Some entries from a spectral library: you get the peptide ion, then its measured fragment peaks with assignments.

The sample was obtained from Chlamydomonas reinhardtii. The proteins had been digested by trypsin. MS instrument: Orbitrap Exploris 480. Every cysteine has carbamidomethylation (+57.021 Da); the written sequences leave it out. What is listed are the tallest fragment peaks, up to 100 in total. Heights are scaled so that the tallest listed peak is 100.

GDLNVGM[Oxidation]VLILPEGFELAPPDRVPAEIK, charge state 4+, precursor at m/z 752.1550
211.145 | 4 LP internal
215.140 | 4 EL-CO internal
227.103 | 31 PE internal
227.176 | 4 LI internal
228.135 | 8 LN internal
243.135 | 4 EL internal
249.110 | 4
260.197 | 26 y2
271.141 | 4 NVG internal
277.119 | 6 FE internal
284.124 | 22 PEG internal
286.141 | 6 b3
298.140 | 5 PAE internal
304.133 | 16 VGM[Oxidation] internal
334.140 | 9 EGF internal
340.187 | 5 LPE internal
400.184 | 6 b4
403.198 | 17
405.177 | 4
417.217 | 9 GM[Oxidation]VL internal
431.193 | 11 PEGF internal
447.223 | 4 GFEL internal
454.231 | 7
458.234 | 4
471.259 | 6 a5
482.224 | 8 b5-NH3
499.253 | 13 b5
502.306 | 4
516.286 | 7
518.244 | 6
530.303 | 9
532.242 | 5
557.332 | 10 y5
560.236 | 22 PEGFE internal
561.319 | 28 y10 2+
567.315 | 4
596.838 | 12 y11 2+
622.334 | 24 y17 3+
622.667 | 37 y17 3+ isotope
630.327 | 4
631.331 | 6
645.325 | 12
653.382 | 8 y12 2+
660.031 | 4 y18 3+
673.319 | 17 PEGFEL internal
686.284 | 6 b7-NH3
703.309 | 7 b7
716.361 | 10
716.848 | 10
717.905 | 9 y13 2+
718.407 | 11 y13 2+ isotope
718.834 | 15
720.815 | 6
734.862 | 26
736.845 | 6
738.383 | 5 b8-CH4SO
743.416 | 5
744.355 | 21
784.366 | 5 b8-H2O
785.354 | 9 b8-NH3
791.436 | 5 y14 2+
802.377 | 18 b8
803.392 | 16
812.498 | 12 y7
819.947 | 21 y15 2+
820.449 | 27 y15 2+ isotope
834.443 | 4
851.465 | 4 b9-CH4SO
859.943 | 6
862.442 | 20
870.441 | 5
880.424 | 4
884.471 | 6 y16 2+
884.969 | 21
897.455 | 5 b9-H2O
898.434 | 13 b9-NH3
915.465 | 24 b9
920.477 | 8
932.995 | 66 y17 2+
933.496 | 96 y17 2+ isotope
948.533 | 4
975.531 | 8
989.540 | 10 y18 2+
990.038 | 15 y18 2+ isotope
993.539 | 7
1011.523 | 10 b10-NH3
1024.579 | 14 y9
1028.548 | 17 b10
1046.081 | 4 y19 2+
1046.573 | 9 y19 2+ isotope
1103.628 | 7 y10-H2O
1104.612 | 8 y10-NH3
1121.634 | 100 y10
1175.617 | 4 b22 2+
1192.671 | 22 y11
1305.763 | 13 y12
1308.664 | 5
1379.700 | 4
1434.808 | 8 y13
1605.797 | 7
Probability: 0.99

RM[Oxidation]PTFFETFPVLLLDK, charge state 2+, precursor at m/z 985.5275
214.167 | 3
215.140 | 3
226.119 | 4
227.176 | 4
244.129 | 2 y2-H2O
245.096 | 3
246.181 | 9
262.140 | 27 y2
303.215 | 4
304.145 | 3 b2
306.146 | 4
310.213 | 12 PVL internal
324.156 | 3
359.266 | 4
375.224 | 23 y3
420.189 | 4
423.297 | 3 PVLL internal
437.149 | 3
437.213 | 5
444.317 | 2
455.287 | 3 LLLD internal
465.211 | 3
472.349 | 3
482.236 | 8
488.308 | 18 y4
504.735 | 7 b8-H2O 2+
513.740 | 7 b8 2+
546.269 | 3
564.273 | 3
576.243 | 3
578.269 | 12 b9-H2O 2+
587.276 | 6 b9 2+
593.270 | 3
594.256 | 3
601.393 | 13 y5
603.804 | 7
611.280 | 3
635.802 | 9 b10 2+
649.315 | 3 b5
651.412 | 3 PVLLLD internal
670.415 | 4
685.335 | 7 b11 2+
709.878 | 5
741.879 | 6 b12 2+
797.516 | 14 y7
861.429 | 3 b7-CH4SO
881.488 | 2
924.023 | 4
925.422 | 5 b7
931.513 | 4
940.520 | 2
945.017 | 7
953.528 | 100 precursor-CH4SO 2+
959.034 | 2
959.551 | 3
962.474 | 6 b8-CH4SO
970.996 | 4
974.063 | 3
976.532 | 2 precursor-H2O 2+
977.022 | 5 precursor-NH3 2+
1008.462 | 5 b8-H2O
1008.579 | 2
1023.096 | 3
1023.601 | 6
1026.470 | 9 b8
1045.632 | 2 y9
1067.112 | 4
1081.550 | 8
1082.100 | 3
1088.607 | 3
1109.542 | 20 b9-CH4SO
1138.136 | 2
1145.549 | 3 a9
1155.534 | 3 b9-H2O
1173.543 | 32 b9
1183.630 | 3
1188.172 | 4
1201.735 | 3
1277.670 | 8
1280.737 | 4
1296.703 | 3
1298.774 | 3
1305.664 | 13 b11-CH4SO
1369.661 | 10 b11
1386.634 | 2
1390.754 | 6
1418.752 | 11 b12-CH4SO
1424.758 | 3
1477.852 | 4
1482.754 | 8 b12
1503.839 | 5
1531.835 | 10 b13-CH4SO
1567.842 | 3 a13
1595.833 | 6 b13
1616.926 | 4
1644.928 | 7 b14-CH4SO
1708.913 | 3 b14
1709.928 | 4 b14 isotope
1759.949 | 6 b15-CH4SO
1823.950 | 3 b15
Probability: 0.99